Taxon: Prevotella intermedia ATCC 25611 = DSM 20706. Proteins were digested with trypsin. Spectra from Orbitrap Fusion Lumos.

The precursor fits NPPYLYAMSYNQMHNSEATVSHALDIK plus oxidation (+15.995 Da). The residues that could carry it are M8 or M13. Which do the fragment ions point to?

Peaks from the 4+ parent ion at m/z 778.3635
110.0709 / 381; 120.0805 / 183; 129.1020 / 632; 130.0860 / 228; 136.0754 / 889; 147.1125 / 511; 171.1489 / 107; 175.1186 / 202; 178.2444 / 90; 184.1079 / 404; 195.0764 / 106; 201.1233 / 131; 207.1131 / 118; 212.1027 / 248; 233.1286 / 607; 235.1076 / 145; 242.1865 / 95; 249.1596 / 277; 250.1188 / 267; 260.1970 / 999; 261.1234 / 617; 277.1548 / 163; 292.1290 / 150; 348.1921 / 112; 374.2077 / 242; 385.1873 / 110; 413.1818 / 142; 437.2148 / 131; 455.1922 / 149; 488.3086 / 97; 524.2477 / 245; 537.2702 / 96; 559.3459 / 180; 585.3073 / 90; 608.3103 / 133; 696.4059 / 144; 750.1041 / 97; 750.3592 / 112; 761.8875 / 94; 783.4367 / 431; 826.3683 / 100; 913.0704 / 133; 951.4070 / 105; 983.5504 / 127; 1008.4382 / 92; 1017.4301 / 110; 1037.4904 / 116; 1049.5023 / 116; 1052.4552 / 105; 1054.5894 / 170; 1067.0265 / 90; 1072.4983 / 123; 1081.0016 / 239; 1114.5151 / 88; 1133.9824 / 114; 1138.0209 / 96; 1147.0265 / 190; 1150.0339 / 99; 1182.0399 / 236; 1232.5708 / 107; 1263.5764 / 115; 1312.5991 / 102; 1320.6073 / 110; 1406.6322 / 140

The modification resides on M13; written in full, NPPYLYAMSYNQM(ox)HNSEATVSHALDIK. The ions b9 at 1037.4904 and y19^2+ at 1081.0016 fit M13 and not M8.

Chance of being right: 95%
Also possible: NPPYLYAM(ox)SYNQMHNSEATVSHALDIK, probability 5%
Interpreted peaks (best match): 110.0709 is imm. H, 129.1020 is y1-H2O, 130.0860 is y1-NH3, 136.0754 is imm. Y, 147.1125 is y1, 184.1079 is a2, 195.0764 is b2-NH3, 201.1233 is TV internal, 207.1131 is YA-CO internal, 212.1027 is b2, 233.1286 is PY-CO internal, 235.1076 is YA internal, 242.1865 is y2-H2O, 249.1596 is YL-CO internal, 260.1970 is y2, 261.1234 is PY internal, 277.1548 is YL internal, 292.1290 is b3-NH3, 348.1921 is LYA internal, 374.2077 is PYL internal, 437.2148 is HALD internal, 455.1922 is b4-NH3, 488.3086 is y4, 537.2702 is PYLY internal, 559.3459 is y5, 585.3073 is b5, 608.3103 is PYLYA internal, 696.4059 is y6, 783.4367 is y7, 983.5504 is y9, 1037.4904 is b9, 1054.5894 is y10, 1072.4983 is y19-NH3^2+, 1081.0016 is y19^2+, 1138.0209 is y20-NH3^2+, 1182.0399 is y21^2+, 1263.5764 is y22^2+